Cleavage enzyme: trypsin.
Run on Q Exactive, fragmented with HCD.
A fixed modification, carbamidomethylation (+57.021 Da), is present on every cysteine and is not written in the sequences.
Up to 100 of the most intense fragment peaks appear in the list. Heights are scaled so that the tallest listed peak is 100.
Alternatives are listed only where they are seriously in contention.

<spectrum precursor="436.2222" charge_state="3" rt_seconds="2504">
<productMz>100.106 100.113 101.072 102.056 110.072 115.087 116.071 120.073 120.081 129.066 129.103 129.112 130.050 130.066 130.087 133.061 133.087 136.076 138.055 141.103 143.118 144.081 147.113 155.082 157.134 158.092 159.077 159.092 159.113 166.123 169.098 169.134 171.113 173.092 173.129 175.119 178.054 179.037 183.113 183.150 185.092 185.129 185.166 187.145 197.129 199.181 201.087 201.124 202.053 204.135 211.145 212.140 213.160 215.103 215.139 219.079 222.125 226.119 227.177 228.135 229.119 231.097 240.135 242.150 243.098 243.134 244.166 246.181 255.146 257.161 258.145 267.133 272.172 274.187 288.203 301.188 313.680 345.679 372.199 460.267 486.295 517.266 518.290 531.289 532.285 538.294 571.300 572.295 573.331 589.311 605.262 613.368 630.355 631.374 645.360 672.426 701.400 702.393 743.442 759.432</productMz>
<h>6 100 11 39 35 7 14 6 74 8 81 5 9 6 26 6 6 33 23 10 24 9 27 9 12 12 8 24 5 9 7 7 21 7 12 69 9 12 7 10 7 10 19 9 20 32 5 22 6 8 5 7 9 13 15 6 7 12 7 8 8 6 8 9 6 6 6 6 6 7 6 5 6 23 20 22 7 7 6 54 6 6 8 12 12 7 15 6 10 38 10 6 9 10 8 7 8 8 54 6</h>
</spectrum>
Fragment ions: 175.119 [y(1)], 274.187 [y(2)], 460.267 [y(3)], 589.311 [y(4)], 702.393 [y(5)], 219.079 [b(2)], 605.262 [b(5)], 158.092 [y(1)-NH3], 257.161 [y(2)-NH3], 222.125 [y(3)-NH3++], 571.300 [y(4)-H2O], 155.082 [b(2)-CH4SO], 102.056 [Imm-E], 129.112 [Imm-R], 159.092 [Imm-W]
Leading candidate: AM(ox)KEELEWVR
Posterior probability: 0.99
Elemental formula: C57H91N15O18S | Calculated monoisotopic mass: 1305.6387 Da | Precursor mass error: +4.6 ppm | Matched intensity: 22% | Backbone bonds with an ion: 6 of 9 | Measured neutral mass: 1305.645 Da